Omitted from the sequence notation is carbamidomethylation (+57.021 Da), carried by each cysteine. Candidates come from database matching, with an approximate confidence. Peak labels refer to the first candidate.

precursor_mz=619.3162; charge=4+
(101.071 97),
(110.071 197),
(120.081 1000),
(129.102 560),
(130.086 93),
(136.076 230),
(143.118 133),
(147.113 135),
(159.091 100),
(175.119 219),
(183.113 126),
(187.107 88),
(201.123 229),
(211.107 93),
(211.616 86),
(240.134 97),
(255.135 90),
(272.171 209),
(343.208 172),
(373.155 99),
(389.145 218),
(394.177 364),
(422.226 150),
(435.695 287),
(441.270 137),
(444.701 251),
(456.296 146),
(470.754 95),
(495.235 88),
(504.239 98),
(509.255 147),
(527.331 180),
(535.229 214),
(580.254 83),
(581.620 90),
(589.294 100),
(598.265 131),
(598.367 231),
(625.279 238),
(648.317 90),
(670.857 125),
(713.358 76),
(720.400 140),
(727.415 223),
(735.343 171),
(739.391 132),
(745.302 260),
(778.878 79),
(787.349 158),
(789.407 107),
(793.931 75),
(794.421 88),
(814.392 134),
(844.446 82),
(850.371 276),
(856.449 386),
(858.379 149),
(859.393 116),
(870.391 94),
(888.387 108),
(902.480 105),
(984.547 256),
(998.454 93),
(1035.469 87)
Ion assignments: immonium F at 120.081; y8 at 856.449; b6^2 at 394.177; b7-H2O^2 at 435.695; y9 at 984.547; b7^2 at 444.701; b10^2 at 625.279; y6 at 598.367; immonium Y at 136.076; y7 at 727.415; y1 at 175.119; y2 at 272.171; immonium H at 110.071; y5 at 527.331; y3 at 343.208; b6 at 787.349; b3 at 422.226; b4 at 509.255; y4 at 456.296; y13^2 at 720.400; y12^2 at 670.857; b7 at 888.387; immonium Q at 101.071; b7-H2O at 870.391; b4^2 at 255.135; b8 at 1035.469; b3^2 at 211.616; y15^2 at 844.446; y14^2 at 793.931
Candidates, best first:
  RQHSYDTFVDLQKEEAALAPR | secure
Modified residues: none; Formula: C108H168N32O35; Calculated monoisotopic mass: 2473.2350 Da; Matched intensity: 55%; Protein match: Glutamate receptor ionotropic, NMDA 2B (Grin2b, Q01097); Protein's organism: Mus musculus
Likely also present: MHESLM(+15.99)LFDSICNNK/3 at m/z 618.94, with y1 at 147.113; y4 at 535.229; b5 at 598.265; y5 at 648.317; y6 at 735.343; b6 at 745.302; y7 at 850.371; b7 at 858.379

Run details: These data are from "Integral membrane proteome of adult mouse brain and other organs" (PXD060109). The sample analysed here came from Mus musculus. Proteolytic enzyme: trypsin.